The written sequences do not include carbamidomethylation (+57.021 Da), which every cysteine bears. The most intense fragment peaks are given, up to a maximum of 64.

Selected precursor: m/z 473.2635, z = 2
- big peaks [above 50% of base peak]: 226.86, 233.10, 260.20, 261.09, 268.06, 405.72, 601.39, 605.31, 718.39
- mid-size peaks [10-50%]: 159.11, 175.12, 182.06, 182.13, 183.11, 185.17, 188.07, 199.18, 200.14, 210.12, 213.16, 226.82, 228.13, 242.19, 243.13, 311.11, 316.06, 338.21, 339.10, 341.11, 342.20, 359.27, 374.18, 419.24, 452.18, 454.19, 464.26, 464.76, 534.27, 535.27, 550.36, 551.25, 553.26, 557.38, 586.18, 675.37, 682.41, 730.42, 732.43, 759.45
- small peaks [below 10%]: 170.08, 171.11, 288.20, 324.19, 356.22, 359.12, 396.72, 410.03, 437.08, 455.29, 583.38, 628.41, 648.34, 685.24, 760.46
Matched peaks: y1 (175.12) | a2 (200.14) | b2-H2O (210.12) | b2 (228.13) | y2 (288.20) | b3-NH3 (324.19) | y3 (419.24) | p-H2O(2+) (464.26) | p-H2O(2+) 13C (464.76) | y4 (534.27) | y5 (605.31) | y6 (718.39)
Sequence: QVIADMLR
How sure: 0.99
Modified residues: none | Elemental formula: C40H72N12O12S | Source protein: tRNA-cytidine(32) 2-sulfurtransferase (ttcA, Q8X8Q5) | Residues: 222-229 | Protein's organism: Escherichia coli | Precursor neutral mass: 944.512 Da

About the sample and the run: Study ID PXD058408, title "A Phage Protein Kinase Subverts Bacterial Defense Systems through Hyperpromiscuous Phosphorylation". The sample was taken from Escherichia coli. Conditions of this sample: material: cells. Enzyme: trypsin. Which fragmentation method? HCD.